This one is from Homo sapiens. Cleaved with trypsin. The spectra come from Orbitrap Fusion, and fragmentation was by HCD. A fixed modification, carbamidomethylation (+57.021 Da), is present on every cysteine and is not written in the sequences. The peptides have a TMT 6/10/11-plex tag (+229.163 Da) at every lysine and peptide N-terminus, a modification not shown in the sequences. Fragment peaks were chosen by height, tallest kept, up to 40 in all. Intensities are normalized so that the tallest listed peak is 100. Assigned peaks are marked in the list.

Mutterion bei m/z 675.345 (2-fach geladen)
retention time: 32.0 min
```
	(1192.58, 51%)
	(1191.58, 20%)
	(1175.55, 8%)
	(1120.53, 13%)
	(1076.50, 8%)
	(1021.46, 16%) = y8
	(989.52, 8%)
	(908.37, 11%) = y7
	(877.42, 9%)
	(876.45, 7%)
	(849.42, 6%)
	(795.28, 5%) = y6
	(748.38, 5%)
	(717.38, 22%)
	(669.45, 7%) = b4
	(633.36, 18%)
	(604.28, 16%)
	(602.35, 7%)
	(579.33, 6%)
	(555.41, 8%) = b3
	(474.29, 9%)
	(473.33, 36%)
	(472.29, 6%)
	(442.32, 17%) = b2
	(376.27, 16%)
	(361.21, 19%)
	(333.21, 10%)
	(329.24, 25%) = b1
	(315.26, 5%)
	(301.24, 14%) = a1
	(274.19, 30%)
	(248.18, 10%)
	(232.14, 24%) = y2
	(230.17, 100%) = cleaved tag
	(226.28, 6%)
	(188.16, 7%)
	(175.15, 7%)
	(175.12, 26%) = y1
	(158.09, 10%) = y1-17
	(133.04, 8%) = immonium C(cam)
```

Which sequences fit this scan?
VILNCCEGR, very high

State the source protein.
Zinc finger and BTB domain-containing protein 40 (ZBTB40, Q9NUA8), residues 390 to 398.